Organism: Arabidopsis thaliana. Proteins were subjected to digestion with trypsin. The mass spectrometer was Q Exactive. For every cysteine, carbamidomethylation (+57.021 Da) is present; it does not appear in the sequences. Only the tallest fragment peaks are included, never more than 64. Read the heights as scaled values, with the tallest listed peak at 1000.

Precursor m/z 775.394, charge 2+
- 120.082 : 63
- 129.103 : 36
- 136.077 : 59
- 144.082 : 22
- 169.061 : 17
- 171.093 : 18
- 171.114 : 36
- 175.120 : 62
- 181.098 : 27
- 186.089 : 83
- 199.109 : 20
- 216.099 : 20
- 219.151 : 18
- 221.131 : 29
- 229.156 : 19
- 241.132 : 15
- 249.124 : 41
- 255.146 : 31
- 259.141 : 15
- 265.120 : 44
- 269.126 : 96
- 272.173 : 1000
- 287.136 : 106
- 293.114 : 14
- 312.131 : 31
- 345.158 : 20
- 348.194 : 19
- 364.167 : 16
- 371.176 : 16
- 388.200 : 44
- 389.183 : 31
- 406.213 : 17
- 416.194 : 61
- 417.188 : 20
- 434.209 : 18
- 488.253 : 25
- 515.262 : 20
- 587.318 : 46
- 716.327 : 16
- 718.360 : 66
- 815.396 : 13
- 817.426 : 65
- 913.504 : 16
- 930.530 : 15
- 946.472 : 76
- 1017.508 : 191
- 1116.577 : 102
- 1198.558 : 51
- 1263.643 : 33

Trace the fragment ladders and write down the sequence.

Precursor m/z 775.394 at 2+ works out to 1548.773 Da neutral mass.

y ions in order from the C-terminus, measured from water plus a proton (19.018):
y1 175.120: +156.102 = R
y2 272.173: +97.053 = P
y ion 587.318: +315.145 = an open gap
y ion 718.360: +131.042 = M
y ion 817.426: +99.066 = V
y ion 946.472: +129.046 = E
y ion 1017.508: +71.036 = A
y ion 1116.577: +99.069 = V
y ion 1263.643: +147.066 = F
Mass difference, last y ion to MH+: 286.14 = an open gap

b ions read from the N-terminal end; the starting point is a proton (1.007):
b2 186.089: +185.082 = tentatively A + N, or G + Q, order unknown
b3 287.136: +101.047 = T
b4 434.209: +147.073 = F

These singly charged ions give only part of the sequence: (185.082 Da)TFVAEVM(315.145 Da)PR.

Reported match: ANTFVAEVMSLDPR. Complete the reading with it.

185.082 = AN (calculated 185.080)
315.145 = SLD (calculated 315.143)
Total: 1548.761 Da calculated, 1548.773 Da from the precursor.

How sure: 99%
Fragment ions:
y1+ +R: 175.120
y2+ +P: 272.173
y5+ +SLD: 587.318
y6+ +M: 718.360
y7+ +V: 817.426
y8+ +E: 946.472
y9+ +A: 1017.508
y10+ +V: 1116.577
y11+ +F: 1263.643
b2+ +AN: 186.089
b3+ +T: 287.136
b4+ +F: 434.209
y2-NH3+: 255.146
b2-NH3+: 169.061
b3-H2O+: 269.126
b4-H2O+: 416.194
b5-H2O+: 515.262
b7-NH3+: 716.327
b8-NH3+: 815.396
a3+: 259.141
a4+: 406.213
internal VA: 171.114
internal NT: 216.099
internal TF-CO: 221.131
internal TF: 249.124
internal TFV: 348.194
immonium F: 120.082